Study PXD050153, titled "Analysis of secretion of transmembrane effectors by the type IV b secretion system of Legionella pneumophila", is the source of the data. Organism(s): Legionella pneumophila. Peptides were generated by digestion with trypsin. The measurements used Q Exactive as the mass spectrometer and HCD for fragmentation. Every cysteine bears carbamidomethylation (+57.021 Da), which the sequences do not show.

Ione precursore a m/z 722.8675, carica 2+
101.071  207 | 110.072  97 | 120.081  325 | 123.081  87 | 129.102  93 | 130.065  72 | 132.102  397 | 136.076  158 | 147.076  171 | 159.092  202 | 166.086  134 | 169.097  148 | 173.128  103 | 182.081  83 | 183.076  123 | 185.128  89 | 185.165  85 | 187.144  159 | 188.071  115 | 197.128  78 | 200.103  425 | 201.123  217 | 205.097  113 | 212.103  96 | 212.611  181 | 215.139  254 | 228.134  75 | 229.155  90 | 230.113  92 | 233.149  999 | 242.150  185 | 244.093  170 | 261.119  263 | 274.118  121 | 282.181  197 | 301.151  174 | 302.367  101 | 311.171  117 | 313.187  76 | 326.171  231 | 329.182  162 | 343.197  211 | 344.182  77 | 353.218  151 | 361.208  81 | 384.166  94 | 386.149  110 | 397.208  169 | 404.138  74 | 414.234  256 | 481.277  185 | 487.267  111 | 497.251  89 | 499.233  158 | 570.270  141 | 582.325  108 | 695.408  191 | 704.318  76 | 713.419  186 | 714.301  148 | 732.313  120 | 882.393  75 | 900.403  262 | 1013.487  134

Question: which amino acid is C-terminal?
The residue is leucine or isoleucine (L/I).

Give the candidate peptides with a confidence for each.
1. AGLSWGCPAIAQTL (0.99)

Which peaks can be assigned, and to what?
101.071  a2
132.102  y1
159.092  imm. W
169.097  int. PA
173.128  int. LS-CO
185.128  int. AI
200.103  int. AQ
201.123  int. LS
212.103  int. QT-H2O
215.139  y2-H2O
230.113  int. QT
233.149  y2
242.150  b3
274.118  int. SW
282.181  int. PAI
301.151  int. AQT
311.171  b4-H2O
313.187  int. IAQ
329.182  b4
343.197  y3-H2O
344.182  y3-NH3
353.218  int. PAIA
361.208  y3
386.149  int. GCPA
404.138  int. WGC
414.234  y4-H2O
481.277  int. PAIAQ
497.251  b5-H2O
582.325  int. PAIAQT
695.408  y7-H2O
704.318  a7
713.419  y7
714.301  b7-H2O
732.313  b7
882.393  b9-H2O
900.403  b9
1013.487  b10

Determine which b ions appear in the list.
b3, b4, b7, b9 and b10.